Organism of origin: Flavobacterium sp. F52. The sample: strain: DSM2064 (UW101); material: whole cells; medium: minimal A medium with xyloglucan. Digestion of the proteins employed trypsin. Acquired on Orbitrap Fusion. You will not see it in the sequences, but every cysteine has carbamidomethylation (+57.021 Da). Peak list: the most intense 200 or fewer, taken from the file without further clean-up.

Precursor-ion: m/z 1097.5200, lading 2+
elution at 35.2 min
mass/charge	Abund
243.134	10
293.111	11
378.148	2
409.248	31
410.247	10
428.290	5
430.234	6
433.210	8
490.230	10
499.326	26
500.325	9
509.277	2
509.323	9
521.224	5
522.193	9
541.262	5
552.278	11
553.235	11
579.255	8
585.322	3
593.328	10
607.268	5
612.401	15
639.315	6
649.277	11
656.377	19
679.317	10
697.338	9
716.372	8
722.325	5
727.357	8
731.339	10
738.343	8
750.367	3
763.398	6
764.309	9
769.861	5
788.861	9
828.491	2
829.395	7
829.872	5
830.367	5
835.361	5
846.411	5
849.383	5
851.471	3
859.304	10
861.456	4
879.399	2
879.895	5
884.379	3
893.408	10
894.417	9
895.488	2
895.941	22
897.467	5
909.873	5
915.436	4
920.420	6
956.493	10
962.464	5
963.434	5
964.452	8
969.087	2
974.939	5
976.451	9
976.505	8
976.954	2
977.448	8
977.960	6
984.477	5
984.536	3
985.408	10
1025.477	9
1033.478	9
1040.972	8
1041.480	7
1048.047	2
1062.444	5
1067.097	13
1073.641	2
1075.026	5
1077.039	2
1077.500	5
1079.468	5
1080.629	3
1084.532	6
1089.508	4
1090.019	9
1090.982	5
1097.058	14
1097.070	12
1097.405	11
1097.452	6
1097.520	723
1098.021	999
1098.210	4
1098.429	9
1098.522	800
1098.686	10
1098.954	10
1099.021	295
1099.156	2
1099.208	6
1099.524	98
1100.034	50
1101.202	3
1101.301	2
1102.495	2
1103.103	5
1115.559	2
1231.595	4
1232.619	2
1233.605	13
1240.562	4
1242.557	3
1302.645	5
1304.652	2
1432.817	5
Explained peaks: 409.248 is y3, 1084.532 is y9, 1231.595 is y10, 1302.645 is y11, 976.451 is y16++, 1040.972 is y17++, 243.134 is b2, 521.224 is b4, 649.277 is b5, 764.309 is b6, 963.434 is b8, 893.408 is b15++, 974.939 is b16++, 835.361 is b14-NH3++, 1097.520 is p++, 976.954 is y16++ 13C, 1041.480 is y17++ 13C, 1098.021 is p++ 13C, 1098.522 is p++ 13C2, 1099.021 is p++ 13C3
Proposed sequence: IEYDQDKAFENADFVYVK, almost certain
Formula: C101H144N22O33
Monoisotopic mass: 2193.0266 Da
Precursor error: -0.5 ppm
Bonds covered: 10 of 17
Protein match: N-succinylornithine carbamoyltransferase (argF', A0A444W015)
Neutral mass: 2193.025 Da